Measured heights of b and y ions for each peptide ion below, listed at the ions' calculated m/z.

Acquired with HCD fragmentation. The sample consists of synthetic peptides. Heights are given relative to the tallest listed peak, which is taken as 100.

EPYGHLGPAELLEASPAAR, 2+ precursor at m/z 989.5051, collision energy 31
[1394.7638,27] = y14
[1281.6797,100] = y13
[1224.6583,34] = y12
[1056.5684,7] = y10
[927.5258,14] = y9
[924.9838,23] = y18++
[876.4574,9] = y17++
[814.4418,9] = y8
[794.9257,11] = y16++
[766.4150,20] = y15++
[754.3519,7] = b7
[701.3577,11] = y7
[697.3304,20] = b6
[584.2463,11] = b5
[572.3151,14] = y6
[501.2780,9] = y5
[414.2459,11] = y4
[175.1190,9] = y1

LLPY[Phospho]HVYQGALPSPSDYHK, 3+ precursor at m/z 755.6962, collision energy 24
[1335.6497,15] = b11
[1222.5657,14] = b10
[1171.5742,4] = y11
[1094.5071,2] = b8
[1043.5156,5] = y9
[1019.9565,50] = y17++
[966.4485,2] = b7
[930.4316,100] = y8
[833.3788,7] = y7
[746.3468,18] = y6
[704.3167,1] = b5
[668.3285,14] = b11++
[611.7864,55] = b10++
[576.2679,10] = b9++
[547.7571,3] = b8++
[522.2615,9] = y9++
[465.7194,52] = y8++
[447.2350,3] = y3
[373.6770,1] = y6++
[227.1754,16] = b2

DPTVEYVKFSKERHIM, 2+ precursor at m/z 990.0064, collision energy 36
[932.4929,11] = y15++
[900.4720,39] = y7
[833.4427,4] = y13++
[813.4399,13] = y6
[790.4094,1] = b13++
[783.9085,3] = y12++
[719.3872,4] = y11++
[705.3090,19] = b6
[685.3450,10] = y5
[637.8555,3] = y10++
[588.3214,7] = y9++
[556.3024,33] = y4
[542.2457,47] = b5
[413.2031,17] = b4
[400.2013,14] = y3
[314.1347,100] = b3
[263.1424,6] = y2
[213.0870,40] = b2
[150.0583,1] = y1

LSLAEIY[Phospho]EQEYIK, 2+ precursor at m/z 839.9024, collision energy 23
[1478.6814,5] = y11
[1365.5974,43] = y10
[1294.5603,33] = y9
[1256.5447,4] = b10
[1165.5177,68] = y8
[1052.4336,100] = y7
[999.4435,4] = b8
[809.4039,19] = y6
[739.8444,39] = y11++
[683.3023,21] = y10++
[680.3614,6] = y5
[647.7838,6] = y9++
[627.3712,13] = b6
[583.2625,12] = y8++
[552.3028,6] = y4
[514.2871,29] = b5
[423.2602,14] = y3
[385.2445,28] = b4
[314.2074,20] = b3
[260.1969,12] = y2
[201.1234,14] = b2
[147.1128,13] = y1

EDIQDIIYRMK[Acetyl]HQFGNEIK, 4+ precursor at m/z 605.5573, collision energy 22
[958.9698,1] = b15++
[853.4458,2] = y13++
[796.9037,2] = y12++
[764.0598,3] = y18+++
[725.7175,16] = y17+++
[724.3661,1] = b11++
[707.3723,2] = y6
[688.0228,74] = y16+++
[645.3366,100] = y15+++
[606.9943,21] = y14+++
[573.7931,1] = b9++
[569.2996,47] = y13+++
[531.6049,14] = y12+++
[477.2505,3] = y11+++
[418.2191,2] = y7++
[260.1969,7] = y2
[245.0768,7] = b2

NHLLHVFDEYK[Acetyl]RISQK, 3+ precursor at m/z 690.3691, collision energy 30
[1454.7638,10] = y11
[1355.6954,23] = y10
[1208.6270,16] = y9
[1105.5425,2] = b9
[1093.6000,10] = y8
[976.4999,6] = b8
[964.5574,11] = y7
[961.9972,11] = b15++
[909.4991,100] = y14++
[897.9680,9] = b14++
[854.4519,6] = b13++
[852.9570,89] = y13++
[801.4941,8] = y6
[797.9099,8] = b12++
[796.4150,82] = y12++
[727.8856,28] = y11++
[714.4045,9] = b6
[678.3513,19] = y10++
[631.3886,8] = y5
[615.3362,19] = b5
[604.8171,6] = y9++
[553.2749,7] = b9++
[547.3036,27] = y8++
[488.7536,6] = b8++
[482.7823,11] = y7++
[478.2773,22] = b4
[475.2875,2] = y4
[431.2401,2] = b7++
[401.2507,2] = y6++
[365.1932,47] = b3
[362.2034,12] = y3
[357.7059,11] = b6++
[308.1717,19] = b5++
[275.1714,6] = y2
[252.1091,87] = b2
[147.1128,20] = y1

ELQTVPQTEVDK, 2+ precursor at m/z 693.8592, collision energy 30
[1144.5845,3] = y10
[1016.5259,14] = y9
[915.4782,9] = y8
[816.4098,100] = y7
[719.3570,2] = y6
[591.2985,7] = y5
[571.3086,1] = b5
[490.2508,3] = y4
[472.2402,4] = b4
[408.7085,8] = y7++
[371.1925,5] = b3
[361.2082,2] = y3
[262.1397,3] = y2
[243.1339,3] = b2

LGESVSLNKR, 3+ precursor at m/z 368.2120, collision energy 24
[803.4734,11] = y7
[716.4413,6] = y6
[617.3729,41] = y5
[530.3409,9] = y4
[495.2724,100] = y9++
[466.7616,14] = y8++
[417.2568,10] = y3
[402.2403,28] = y7++
[358.7243,6] = y6++
[309.1901,8] = y5++
[303.2139,2] = y2
[175.1190,4] = y1
[171.1128,7] = b2

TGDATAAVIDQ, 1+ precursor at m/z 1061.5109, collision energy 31
[687.3308,67] = b8
[588.2624,100] = b7
[517.2253,41] = b6
[446.1881,16] = b5
[375.1874,16] = y3
[345.1405,28] = b4
[274.1034,15] = b3
[262.1034,40] = y2
[147.0764,11] = y1